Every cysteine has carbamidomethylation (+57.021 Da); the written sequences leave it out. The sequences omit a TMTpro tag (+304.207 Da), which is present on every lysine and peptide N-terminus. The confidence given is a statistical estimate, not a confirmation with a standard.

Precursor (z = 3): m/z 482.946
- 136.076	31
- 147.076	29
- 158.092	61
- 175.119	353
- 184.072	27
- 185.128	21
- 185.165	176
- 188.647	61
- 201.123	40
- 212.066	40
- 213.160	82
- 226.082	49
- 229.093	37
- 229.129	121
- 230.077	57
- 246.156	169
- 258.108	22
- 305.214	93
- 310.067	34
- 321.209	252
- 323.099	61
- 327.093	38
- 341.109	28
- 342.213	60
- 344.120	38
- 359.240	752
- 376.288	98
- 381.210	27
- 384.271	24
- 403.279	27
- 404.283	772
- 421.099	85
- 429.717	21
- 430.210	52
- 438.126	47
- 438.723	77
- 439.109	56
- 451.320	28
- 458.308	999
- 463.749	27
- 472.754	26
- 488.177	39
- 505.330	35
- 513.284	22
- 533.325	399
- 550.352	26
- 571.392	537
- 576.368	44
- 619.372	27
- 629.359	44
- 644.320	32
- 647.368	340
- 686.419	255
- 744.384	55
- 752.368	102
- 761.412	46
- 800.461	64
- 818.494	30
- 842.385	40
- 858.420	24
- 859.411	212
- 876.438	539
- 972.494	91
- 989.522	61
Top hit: VENNDLVIAR
Estimated confidence: almost certain
Molecular formula: C56[13C]7H108N16[15N]2O20
Calculated mass: 1445.8163 Da
Share of listed intensity explained: 81%
Protein match: Protein PALS2 (Pals2, Q9JLB0)
Location: 146-155
Species: Mus musculus
Neutral mass: 1445.816 Da
Peak identities: 458.308 y4; 404.283 b1; 359.240 y3; 876.438 b5; 571.392 y5; 533.325 b2; 175.119 y1; 647.368 b3; 686.419 y6; 859.411 b5-17; 185.165 int LV-28; 246.156 y2; 229.129 y2-17; 376.288 a1; 305.214 tag ion; 972.494 b6-17; 213.160 int LV; 800.461 y7; 989.522 b6; 158.092 y1-17; 342.213 y3-17; 230.077 int ND; 744.384 b4-17; 761.412 b4; 629.359 b3-18; 344.120 int NND; 229.093 int NN; 505.330 a2; 619.372 a3; 858.420 b5-18; 185.128 int IA

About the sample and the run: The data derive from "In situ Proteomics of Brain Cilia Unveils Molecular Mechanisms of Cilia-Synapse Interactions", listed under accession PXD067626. The sample material stems from Mus musculus. Conditions of this sample: extract: streptavidin-enriched biotinylated proteins; fraction: fraction 3. The protease used was trypsin. The fragmentation method was HCD.